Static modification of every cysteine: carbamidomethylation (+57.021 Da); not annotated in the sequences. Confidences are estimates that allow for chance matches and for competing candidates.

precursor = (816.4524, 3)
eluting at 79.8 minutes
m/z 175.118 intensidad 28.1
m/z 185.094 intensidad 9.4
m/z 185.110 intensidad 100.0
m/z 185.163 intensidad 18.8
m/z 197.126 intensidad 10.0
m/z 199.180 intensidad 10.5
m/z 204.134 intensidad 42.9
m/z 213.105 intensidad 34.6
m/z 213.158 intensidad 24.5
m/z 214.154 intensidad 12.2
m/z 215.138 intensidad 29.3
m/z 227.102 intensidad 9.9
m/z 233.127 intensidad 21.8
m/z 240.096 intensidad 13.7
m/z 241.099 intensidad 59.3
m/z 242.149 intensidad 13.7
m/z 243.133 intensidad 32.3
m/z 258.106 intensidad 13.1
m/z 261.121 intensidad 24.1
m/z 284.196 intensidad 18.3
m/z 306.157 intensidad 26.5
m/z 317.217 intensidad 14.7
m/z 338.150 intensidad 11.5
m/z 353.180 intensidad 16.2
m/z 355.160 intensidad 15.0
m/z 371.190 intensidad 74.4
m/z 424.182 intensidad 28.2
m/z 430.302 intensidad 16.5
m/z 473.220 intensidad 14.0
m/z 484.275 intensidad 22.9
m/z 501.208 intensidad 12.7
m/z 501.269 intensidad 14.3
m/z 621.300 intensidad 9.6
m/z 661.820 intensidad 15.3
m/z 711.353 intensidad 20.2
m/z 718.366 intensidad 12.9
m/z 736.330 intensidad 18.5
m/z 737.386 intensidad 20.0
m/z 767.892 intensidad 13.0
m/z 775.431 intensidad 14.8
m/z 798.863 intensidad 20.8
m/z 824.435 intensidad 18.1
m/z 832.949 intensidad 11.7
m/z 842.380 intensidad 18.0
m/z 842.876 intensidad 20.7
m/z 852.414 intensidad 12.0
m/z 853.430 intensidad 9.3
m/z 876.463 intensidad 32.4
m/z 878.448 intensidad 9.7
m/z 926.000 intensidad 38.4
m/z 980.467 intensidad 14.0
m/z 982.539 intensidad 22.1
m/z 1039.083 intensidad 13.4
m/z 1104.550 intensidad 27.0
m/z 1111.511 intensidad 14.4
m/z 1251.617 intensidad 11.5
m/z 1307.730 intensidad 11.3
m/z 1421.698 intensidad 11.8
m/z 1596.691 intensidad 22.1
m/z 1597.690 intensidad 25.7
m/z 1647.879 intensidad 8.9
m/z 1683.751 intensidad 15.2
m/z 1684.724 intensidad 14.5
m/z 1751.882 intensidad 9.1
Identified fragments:
  204.134 y2
  317.217 y3
  430.302 y4
  1307.730 y12
  775.431 y14^2+
  832.949 y15^2+
  876.463 y16^2+
  926.000 y17^2+
  982.539 y18^2+
  1039.083 y19^2+
  243.133 b2
  371.190 b3
  484.275 b4
  824.435 y15-NH3^2+
  353.180 b3-H2O
  215.138 a2
  284.196 int. LIG
First choice: IEQLIVSDEISHLRPTADLIGK, probability 99%
PTMs: none
Chemical formula: C108H183N29O35
Calculated monoisotopic mass: 2446.3431 Da
Backbone bonds with an ion: 11 of 21
Protein match: Phosphoglucosamine mutase (glmM, A0A0K2GC66)
Position in protein: 136-157
Species: Nitrospira moscoviensis
Order not shown by the fragments: I1-E2, E9-I10, S11-D18, G21-K22

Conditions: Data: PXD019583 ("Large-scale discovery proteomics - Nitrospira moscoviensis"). The sample material stems from Nitrospira moscoviensis. The sample was digested using trypsin. MS/MS acquired on Q Exactive.